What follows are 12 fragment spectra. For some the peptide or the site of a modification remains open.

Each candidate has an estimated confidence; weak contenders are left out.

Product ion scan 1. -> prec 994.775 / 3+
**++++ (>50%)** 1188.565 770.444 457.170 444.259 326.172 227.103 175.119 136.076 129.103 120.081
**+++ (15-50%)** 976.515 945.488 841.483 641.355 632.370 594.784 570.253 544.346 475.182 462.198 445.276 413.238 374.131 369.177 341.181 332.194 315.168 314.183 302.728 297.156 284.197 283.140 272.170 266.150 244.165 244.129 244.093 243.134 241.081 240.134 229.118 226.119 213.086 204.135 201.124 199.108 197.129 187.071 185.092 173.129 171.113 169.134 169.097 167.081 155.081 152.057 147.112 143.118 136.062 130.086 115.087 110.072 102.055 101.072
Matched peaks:
y(1) +K	147.112
y(2) +G	204.135
y(3) +Q	332.194
y(4) +I	445.276
y(5) +V	544.346
y(7) +PE	770.444
y(8) +A	841.483
b(2) +VA	171.113
b(3) +I	284.197
b(4) +E	413.238
y(1)-H2O	129.103
y(1)-NH3	130.086
y(3)-H2O	314.183
y(3)-NH3	315.168
a(2)	143.118
int(PEV)	326.172
imm Q	101.072
imm E	102.055
imm Y	136.076
Proposed peptides:
* VAIES[Phospho]EEC[Carbamidomethyl]NSMLGTVEYM[Oxidation]APEVIQGK with an M+2 precursor (50%)
* VAIES[Phospho]EEC[Carbamidomethyl]NSM[Oxidation]LGTVEYMAPEVIQGK with an M+2 precursor (25%)
* VAIESEEC[Carbamidomethyl]NSM[Oxidation]LGT[Phospho]VEYMAPEVIQGK with an M+2 precursor (5%)
Localization is not certain.
Protein match: Serine/threonine-protein kinase psk1 (stk-11, V5IPI0)
Residues: 333-358

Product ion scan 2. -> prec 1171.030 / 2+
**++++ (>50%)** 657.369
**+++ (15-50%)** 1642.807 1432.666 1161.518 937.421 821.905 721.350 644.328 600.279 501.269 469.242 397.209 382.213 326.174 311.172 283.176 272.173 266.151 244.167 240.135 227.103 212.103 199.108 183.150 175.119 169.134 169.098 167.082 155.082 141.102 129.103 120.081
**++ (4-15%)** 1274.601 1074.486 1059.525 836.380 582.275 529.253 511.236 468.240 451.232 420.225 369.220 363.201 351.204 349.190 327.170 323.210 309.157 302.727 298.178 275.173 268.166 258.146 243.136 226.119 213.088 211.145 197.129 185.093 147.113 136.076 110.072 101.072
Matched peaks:
y(1) +R	175.119
y(3) +ST	363.201
y(6) +TQE	721.350
y(7) +D	836.380
y(8) +T	937.421
y(9) +H	1074.486
y(10) +S	1161.518
y(11) +I	1274.601
y(13) +SA	1432.666
y(15) +PI	1642.807
y(15) 2+	821.905
b(3)-H2O	212.103
b(4)-H2O	311.172
b(5)-H2O	382.213
b(6)-H3PO4	469.242
b(7)-H3PO4	600.279
int(ASV-H2O)	240.135
int(ASV)	258.146
int(PIS)	298.178
imm Q	101.072
imm H	110.072
Proposed peptides:
* AASVAS[Phospho]MPISAISHTDTQESTR with an M+1 precursor (65%)
* AAS[Phospho]VASMPISAISHTDTQESTR with an M+1 precursor (35%)
Localization is not certain.
Protein match: ZZ type zinc finger domain-containing protein (NCU04272, V5IMT4)
Residues: 196-217

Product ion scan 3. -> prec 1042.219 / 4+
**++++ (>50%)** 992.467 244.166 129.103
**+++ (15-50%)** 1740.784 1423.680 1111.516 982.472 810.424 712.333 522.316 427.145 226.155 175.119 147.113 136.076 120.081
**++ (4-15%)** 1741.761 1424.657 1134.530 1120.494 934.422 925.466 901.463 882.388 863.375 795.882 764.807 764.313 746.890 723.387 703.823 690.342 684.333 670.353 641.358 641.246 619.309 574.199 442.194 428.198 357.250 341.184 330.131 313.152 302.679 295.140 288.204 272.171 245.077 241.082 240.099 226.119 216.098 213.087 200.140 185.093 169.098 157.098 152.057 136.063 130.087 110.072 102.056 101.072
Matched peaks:
y(1) +R	175.119
y(2) +I	288.204
y(4) +PH	522.316
y(6) +SN	723.387
y(7) +S	810.424
y(9) +GD	982.472
y(10) +E	1111.516
y(13) 2+ +PSQ	712.333
b(2) +AK	200.140
b(11)	1134.530
y(13)-NH3 2+	703.823
b(7)-H3PO4	684.333
int(PSQ-H2O)	295.140
int(PSQ)	313.152
int(PDK)	341.184
int(EPSQ)	442.194
imm Q	101.072
imm E	102.056
imm H	110.072
Proposed peptides:
* AKQGTES[Phospho]PALATSST[Phospho]PDKPASLAAGNEPSQEGDSSNPHIR with an M+2 precursor (30%)
* AKQGTES[Phospho]PALATSSTPDKPAS[Phospho]LAAGNEPSQEGDSSNPHIR with an M+2 precursor (15%)
* AKQGTES[Phospho]PALATSS[Phospho]TPDKPASLAAGNEPSQEGDSSNPHIR with an M+2 precursor (10%)
* AKQGTES[Phospho]PALATS[Phospho]STPDKPASLAAGNEPSQEGDSSNPHIR with an M+2 precursor (10%)
Localization is not certain.

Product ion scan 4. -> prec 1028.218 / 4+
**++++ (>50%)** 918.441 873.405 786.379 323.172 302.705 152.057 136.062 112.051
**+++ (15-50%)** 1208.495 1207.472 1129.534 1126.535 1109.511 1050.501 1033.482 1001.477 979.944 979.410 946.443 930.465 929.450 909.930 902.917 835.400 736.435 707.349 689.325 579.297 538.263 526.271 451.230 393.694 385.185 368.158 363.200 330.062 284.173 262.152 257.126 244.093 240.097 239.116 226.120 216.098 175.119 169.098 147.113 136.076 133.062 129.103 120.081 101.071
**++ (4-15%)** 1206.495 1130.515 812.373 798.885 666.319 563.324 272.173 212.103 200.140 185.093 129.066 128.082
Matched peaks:
y(1) +R	175.119
y(2) +S	262.152
y(3) +T	363.200
y(4) +Y	526.271
y(5) +Y	689.325
y(6) +P	786.379
y(6) 2+	393.694
y(7) +S	873.405
y(8) +Q	1001.477
y(9) +Q	1129.534
y(15) 2+	918.441
b(2) +QS	216.098
y(6)-NH3 2+	385.185
y(13)-H2O 2+	812.373
y(15)-NH3 2+	909.930
b(10)-H3PO4	1126.535
b(10)-H2O	1206.495
b(10)-NH3	1207.472
a(1)	101.071
int(PPQ)	323.172
int(QQPP)	451.230
int(PPQSQ)	538.263
int(PPQSQQ)	666.319
int(PPQQQQ)	707.349
imm Y	136.076
Proposed peptides:
* QSPT[Phospho]RPNEYAPPQSQQQQQPPQQQQQQSPYYTSR with an M+1 precursor (45%)
* QS[Phospho]PTRPNEYAPPQSQQQQQPPQQQQQQSPYYTSR with an M+1 precursor (30%)
Localization is not certain.

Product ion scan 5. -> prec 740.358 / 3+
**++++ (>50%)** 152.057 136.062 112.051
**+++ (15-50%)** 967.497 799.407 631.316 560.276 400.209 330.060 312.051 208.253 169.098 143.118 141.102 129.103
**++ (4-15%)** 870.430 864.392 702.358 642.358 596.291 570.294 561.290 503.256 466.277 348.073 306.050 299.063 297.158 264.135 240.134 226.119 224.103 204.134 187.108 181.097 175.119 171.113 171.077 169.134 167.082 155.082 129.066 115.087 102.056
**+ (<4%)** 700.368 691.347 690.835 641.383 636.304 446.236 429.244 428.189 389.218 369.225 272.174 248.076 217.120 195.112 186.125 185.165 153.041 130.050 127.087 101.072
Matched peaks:
y(1) +R	175.119
y(2) +P	272.174
y(3) +P	369.225
y(4) +P	466.277
y(10) 2+	636.304
b(9)	799.407
b(9) 2+	400.209
a(2)	115.087
imm Q	101.072
imm E	102.056
Proposed peptides:
* AASATPSRGFS[Phospho]QREQPPPPR with an M+2 precursor (20%)
* AASAT[Phospho]PSRGFSQREQPPPPR with an M+2 precursor (5%)
* AAS[Phospho]ATPSRGFSQREQPPPPR with an M+2 precursor (5%)
Localization is not certain.

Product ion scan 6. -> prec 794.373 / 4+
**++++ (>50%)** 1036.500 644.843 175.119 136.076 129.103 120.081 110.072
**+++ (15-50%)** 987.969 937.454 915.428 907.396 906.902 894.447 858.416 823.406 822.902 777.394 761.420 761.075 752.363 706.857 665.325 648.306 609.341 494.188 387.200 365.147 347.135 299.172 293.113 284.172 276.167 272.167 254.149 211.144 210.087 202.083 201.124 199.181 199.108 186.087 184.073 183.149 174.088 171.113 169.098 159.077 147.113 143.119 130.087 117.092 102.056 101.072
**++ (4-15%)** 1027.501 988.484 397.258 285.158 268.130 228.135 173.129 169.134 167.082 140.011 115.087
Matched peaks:
y(1) +R	175.119
y(13) 2+	706.857
y(16) 2+ +AYS[Phospho]	907.396
b(2) +NS	202.083
b(3) +Y	365.147
b(4) +E	494.188
y(15)-H3PO4 2+	822.902
y(16)-H3PO4 2+	858.416
y(18)-H3PO4 2+	937.454
y(19)-H3PO4 2+	987.969
y(20)-H3PO4 2+	1036.500
b(2)-H2O	184.073
b(3)-H2O	347.135
a(2)	174.088
int(VQG)	285.158
int(QGL)	299.172
imm Q	101.072
imm E	102.056
imm H	110.072
imm F	120.081
imm Y	136.076
y(15)-H3PO4 2+ isotope	823.406
Proposed peptides:
* NSYEVQGLLPTSAAYS[Phospho]PHSTRPSPSSGFR with an M+1 precursor (80%)

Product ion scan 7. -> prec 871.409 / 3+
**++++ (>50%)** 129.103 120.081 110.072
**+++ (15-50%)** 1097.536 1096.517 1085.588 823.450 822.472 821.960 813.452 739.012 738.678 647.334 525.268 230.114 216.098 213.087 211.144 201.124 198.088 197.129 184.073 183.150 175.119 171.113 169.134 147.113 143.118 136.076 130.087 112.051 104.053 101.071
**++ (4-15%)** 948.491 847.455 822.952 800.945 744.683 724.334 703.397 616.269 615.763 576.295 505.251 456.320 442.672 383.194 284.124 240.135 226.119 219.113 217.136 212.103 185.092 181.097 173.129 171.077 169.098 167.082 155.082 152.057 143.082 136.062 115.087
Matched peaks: none made
Proposed peptides: no reliable match

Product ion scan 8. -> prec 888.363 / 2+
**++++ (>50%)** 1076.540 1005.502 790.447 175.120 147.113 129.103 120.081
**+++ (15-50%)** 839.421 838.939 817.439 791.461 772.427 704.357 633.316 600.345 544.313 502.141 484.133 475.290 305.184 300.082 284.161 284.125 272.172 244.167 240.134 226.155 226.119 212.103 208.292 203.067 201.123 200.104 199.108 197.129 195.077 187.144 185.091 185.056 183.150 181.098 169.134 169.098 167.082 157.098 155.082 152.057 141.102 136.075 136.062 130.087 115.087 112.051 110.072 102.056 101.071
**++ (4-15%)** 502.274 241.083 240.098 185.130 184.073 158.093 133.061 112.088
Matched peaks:
y(1) +R	175.120
y(4) +QQA	502.274
y(5) +M	633.316
y(6) +A	704.357
y(7) +L	817.439
y(9) +GM	1005.502
y(10) +A	1076.540
b(2) +DS	203.067
y(1)-NH3	158.093
b(2)-H2O	185.056
b(3)-H2O	300.082
b(5)-H3PO4	502.141
imm Q	101.071
imm R-NH3	112.088
Proposed peptides:
* DSDS[Phospho]DVAGMLAMQQAR with an M+1 precursor (90%)
* DS[Phospho]DSDVAGMLAMQQAR with an M+1 precursor (10%)
Localization is not certain.
Calculated mass: 1773.7063 Da
Protein match: pH-response regulator protein palI/prr-5 (prr-5, Q7SFN5)
Residues: 491-506

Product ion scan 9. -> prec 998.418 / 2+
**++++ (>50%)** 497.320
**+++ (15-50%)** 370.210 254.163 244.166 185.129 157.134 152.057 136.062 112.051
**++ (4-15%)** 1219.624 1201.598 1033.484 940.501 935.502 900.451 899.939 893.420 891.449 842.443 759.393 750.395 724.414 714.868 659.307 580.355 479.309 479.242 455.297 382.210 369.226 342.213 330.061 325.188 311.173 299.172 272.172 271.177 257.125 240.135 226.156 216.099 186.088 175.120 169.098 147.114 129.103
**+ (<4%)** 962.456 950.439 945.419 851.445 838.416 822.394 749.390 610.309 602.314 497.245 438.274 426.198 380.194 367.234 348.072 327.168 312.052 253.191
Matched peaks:
y(1) +K	147.114
y(2) +P	244.166
y(4) +PR	497.320
y(7) +GST[Phospho]	822.394
y(8) +A	893.420
b(2) +AL	185.129
b(5) +AGG	370.210
y(1)-H2O	129.103
y(2)-H2O	226.156
y(4)-H2O	479.309
y(5)-H3PO4	580.355
y(7)-H3PO4	724.414
y(9)-H3PO4	962.456
y(10)-H3PO4	1033.484
a(2)	157.134
a(5)	342.213
int(AGG)	186.088
int(AGS)	216.099
int(LAGG)	299.172
Proposed peptides:
* ALAGGLGS[Phospho]GTAS[Phospho]AGST[Phospho]PRPK (55%)
* ALAGGLGSGT[Phospho]AS[Phospho]AGST[Phospho]PRPK (35%)
Localization is not certain.
Protein match: G-patch domain-containing protein (NCU06950, Q7S0X4)
Residues: 326-345

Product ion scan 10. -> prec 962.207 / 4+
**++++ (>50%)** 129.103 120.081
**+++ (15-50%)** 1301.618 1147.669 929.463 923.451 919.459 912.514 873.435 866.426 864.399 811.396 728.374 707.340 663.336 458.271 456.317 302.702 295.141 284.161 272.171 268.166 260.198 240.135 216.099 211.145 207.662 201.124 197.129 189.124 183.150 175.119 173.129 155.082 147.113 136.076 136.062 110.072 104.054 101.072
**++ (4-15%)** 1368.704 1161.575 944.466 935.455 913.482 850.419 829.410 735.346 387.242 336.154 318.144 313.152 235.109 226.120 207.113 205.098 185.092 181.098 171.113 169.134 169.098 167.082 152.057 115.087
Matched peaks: none made
Proposed peptides: none found

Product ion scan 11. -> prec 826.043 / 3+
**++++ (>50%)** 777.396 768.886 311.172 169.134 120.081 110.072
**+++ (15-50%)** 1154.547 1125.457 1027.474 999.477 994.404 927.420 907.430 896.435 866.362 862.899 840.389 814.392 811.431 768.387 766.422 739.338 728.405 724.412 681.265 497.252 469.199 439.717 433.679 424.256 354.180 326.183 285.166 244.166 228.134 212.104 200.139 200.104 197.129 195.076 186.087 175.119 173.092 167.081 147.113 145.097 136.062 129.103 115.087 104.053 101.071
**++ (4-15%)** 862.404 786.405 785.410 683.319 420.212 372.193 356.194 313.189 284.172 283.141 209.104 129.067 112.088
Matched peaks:
y(1) +K	147.113
y(2) +P	244.166
y(8)	840.389
y(9) +S	927.420
y(11) +NL	1154.547
b(2) +RQ	285.166
b(3) +S	372.193
b(6) +S[Phospho]AA	681.265
b(8) +GQ	866.362
b(8) 2+	433.679
b(9) 2+ +A	469.199
b(10) +G	994.404
b(11) +M	1125.457
y(1)-H2O	129.103
y(3)-H3PO4	313.189
b(8)-H3PO4	768.387
b(9)-H3PO4 2+	420.212
b(10)-H3PO4	896.435
b(11)-H3PO4	1027.474
int(AAG)	200.104
int(PVN)	311.172
int(PVNL)	424.256
imm Q	101.071
imm M	104.053
imm R-NH3	112.088
Proposed peptides:
* RQSS[Phospho]AAGQAGMPVNLSGTGLTS[Phospho]PK with an M+1 precursor (65%)
* RQS[Phospho]SAAGQAGMPVNLSGTGLTS[Phospho]PK with an M+1 precursor (25%)
Localization is not certain.
Protein match: Cullin binding protein CanA (NCU08875, V5IKW9)
Residues: 483-506

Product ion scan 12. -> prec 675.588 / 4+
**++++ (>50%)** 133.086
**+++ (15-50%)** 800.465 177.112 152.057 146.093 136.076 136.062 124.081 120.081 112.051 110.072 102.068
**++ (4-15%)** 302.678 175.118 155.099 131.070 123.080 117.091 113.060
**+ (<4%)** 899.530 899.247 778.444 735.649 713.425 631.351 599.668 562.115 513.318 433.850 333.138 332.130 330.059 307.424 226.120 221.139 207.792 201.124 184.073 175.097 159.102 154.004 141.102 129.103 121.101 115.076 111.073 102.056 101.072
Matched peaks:
y(1) +R	175.118
y(4) +PQL	513.318
y(6) +TV	713.425
y(7) +S	800.465
y(8) +V	899.530
y(11) 2+ +PQH	631.351
imm Q	101.072
imm H	110.072
imm Y	136.076
Proposed peptides:
* SGYGQS[Phospho]PPLHHPVPQHVSTVPQLR with an M+1 precursor (50%)
* SGY[Phospho]GQSPPLHHPVPQHVSTVPQLR with an M+1 precursor (15%)
* S[Phospho]GYGQSPPLHHPVPQHVSTVPQLR with an M+1 precursor (10%)
Localization is not certain.

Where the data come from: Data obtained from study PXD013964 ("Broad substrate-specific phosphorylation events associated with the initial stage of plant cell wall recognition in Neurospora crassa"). Source organism: Neurospora crassa. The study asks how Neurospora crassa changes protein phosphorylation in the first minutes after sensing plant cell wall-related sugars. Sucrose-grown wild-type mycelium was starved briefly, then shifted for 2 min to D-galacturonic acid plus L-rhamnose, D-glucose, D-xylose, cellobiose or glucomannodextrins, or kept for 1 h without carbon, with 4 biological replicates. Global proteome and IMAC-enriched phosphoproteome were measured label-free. Proteolysis: trypsin. The spectra were recorded on Q Exactive.